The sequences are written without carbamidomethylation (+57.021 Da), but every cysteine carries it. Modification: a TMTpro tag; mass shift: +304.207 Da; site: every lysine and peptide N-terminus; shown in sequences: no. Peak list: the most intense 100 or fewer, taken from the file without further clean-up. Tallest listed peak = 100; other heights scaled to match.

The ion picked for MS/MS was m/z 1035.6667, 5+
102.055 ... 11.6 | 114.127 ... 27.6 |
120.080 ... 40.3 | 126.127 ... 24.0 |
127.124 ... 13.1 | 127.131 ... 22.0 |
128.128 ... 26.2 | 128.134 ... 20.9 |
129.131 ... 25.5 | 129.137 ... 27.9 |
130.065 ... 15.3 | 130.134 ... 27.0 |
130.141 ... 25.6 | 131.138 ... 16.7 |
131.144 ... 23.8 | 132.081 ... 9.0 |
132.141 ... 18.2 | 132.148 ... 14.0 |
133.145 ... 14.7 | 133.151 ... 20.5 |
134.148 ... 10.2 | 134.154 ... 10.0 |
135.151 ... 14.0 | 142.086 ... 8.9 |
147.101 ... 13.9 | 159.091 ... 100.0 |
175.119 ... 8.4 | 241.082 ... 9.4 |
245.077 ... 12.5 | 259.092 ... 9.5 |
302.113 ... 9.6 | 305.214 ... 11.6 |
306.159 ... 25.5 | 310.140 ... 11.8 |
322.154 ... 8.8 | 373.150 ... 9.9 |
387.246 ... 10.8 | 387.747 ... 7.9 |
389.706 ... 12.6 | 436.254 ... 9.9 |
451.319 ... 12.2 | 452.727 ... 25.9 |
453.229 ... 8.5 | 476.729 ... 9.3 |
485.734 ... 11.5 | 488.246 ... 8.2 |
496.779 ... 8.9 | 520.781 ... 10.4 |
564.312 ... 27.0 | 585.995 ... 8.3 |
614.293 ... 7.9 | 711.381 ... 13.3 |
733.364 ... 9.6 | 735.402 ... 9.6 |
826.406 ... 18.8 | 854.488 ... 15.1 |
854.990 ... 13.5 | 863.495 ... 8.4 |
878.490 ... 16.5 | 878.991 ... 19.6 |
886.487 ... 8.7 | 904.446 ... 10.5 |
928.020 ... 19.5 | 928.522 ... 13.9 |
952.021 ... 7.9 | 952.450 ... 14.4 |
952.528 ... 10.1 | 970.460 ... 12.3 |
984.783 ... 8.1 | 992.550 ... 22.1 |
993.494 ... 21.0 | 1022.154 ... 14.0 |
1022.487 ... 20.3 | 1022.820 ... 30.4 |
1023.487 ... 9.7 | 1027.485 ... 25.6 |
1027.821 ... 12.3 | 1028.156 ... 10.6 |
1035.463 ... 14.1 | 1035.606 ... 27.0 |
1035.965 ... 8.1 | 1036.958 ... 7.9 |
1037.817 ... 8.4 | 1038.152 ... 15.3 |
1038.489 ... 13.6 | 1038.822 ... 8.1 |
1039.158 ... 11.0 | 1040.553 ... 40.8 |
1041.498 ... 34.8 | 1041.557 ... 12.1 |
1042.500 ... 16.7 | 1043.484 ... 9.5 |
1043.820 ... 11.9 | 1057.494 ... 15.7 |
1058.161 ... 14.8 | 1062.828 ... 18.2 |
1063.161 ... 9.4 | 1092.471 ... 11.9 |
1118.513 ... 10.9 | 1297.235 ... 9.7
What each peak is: no ion series assigned
Top hit: no reliable match
Precursor neutral mass: 5173.297 Da

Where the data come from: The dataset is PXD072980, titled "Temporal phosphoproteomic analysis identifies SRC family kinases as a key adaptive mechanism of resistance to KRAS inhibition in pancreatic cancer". Organism(s): Homo sapiens. The study asks how KRAS-mutant pancreatic cancer cells adapt to (K)RAS inhibitors, using temporal phosphotyrosine profiling after treatment of cell lines and patient-derived models. Treatment time points are multiplexed with TMT, so each run holds several conditions of one model. Sample conditions: strain: Panc 04.03; material: pancreatic cancer cells. The sample was digested using trypsin. Measured on Orbitrap Exploris 480 (HCD).